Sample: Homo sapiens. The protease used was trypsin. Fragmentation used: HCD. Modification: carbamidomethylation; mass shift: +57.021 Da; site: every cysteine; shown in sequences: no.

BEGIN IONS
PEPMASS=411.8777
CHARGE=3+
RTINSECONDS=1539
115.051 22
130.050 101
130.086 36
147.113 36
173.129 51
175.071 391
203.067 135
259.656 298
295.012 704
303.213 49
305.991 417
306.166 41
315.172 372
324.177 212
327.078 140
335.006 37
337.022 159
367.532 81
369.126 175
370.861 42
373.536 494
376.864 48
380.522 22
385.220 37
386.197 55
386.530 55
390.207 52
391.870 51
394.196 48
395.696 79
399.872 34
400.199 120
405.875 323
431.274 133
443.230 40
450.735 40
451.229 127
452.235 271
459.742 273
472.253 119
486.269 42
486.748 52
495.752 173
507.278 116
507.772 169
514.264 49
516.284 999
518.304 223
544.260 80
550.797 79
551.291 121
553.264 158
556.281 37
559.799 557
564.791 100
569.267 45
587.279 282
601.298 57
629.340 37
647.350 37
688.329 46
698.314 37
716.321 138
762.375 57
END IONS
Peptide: DSLRDESQRK
Certainty: 0.99
Lower-ranked matches: none
Modified residues: none | Elemental formula: C48H84N18O20 | Calculated mass: 1232.6109 Da | Backbone bonds with an ion: 9 of 9 | Protein match: Coiled-coil domain-containing protein 43 (CCDC43, Q96MW1) | Protein positions: 182-191 | Residues the ladder does not order: none
Fragment matches: 130.086 [y1-NH3] | 147.113 [y1] | 175.071 [a2] | 203.067 [b2] | 259.656 [y4^2] | 303.213 [y2] | 315.172 [y5-H2O^2] | 324.177 [y5^2] | 373.536 [y9^3] | 385.220 [int(LRD)] | 405.875 [parent-H2O^3] | 431.274 [y3] | 450.735 [y7-H2O^2] | 451.229 [y7-NH3^2] | 459.742 [y7^2] | 472.253 [b4] | 507.278 [y8-H2O^2] | 507.772 [y8-NH3^2] | 514.264 [int(LRDE)] | 516.284 [y8^2] | 518.304 [y4] | 544.260 [b9^2] | 550.797 [y9-H2O^2] | 551.291 [y9-NH3^2] | 559.799 [y9^2] | 569.267 [b5-H2O] | 587.279 [b5] | 629.340 [y5-H2O] | 647.350 [y5] | 688.329 [a6] | 698.314 [b6-H2O] | 716.321 [b6] | 762.375 [y6]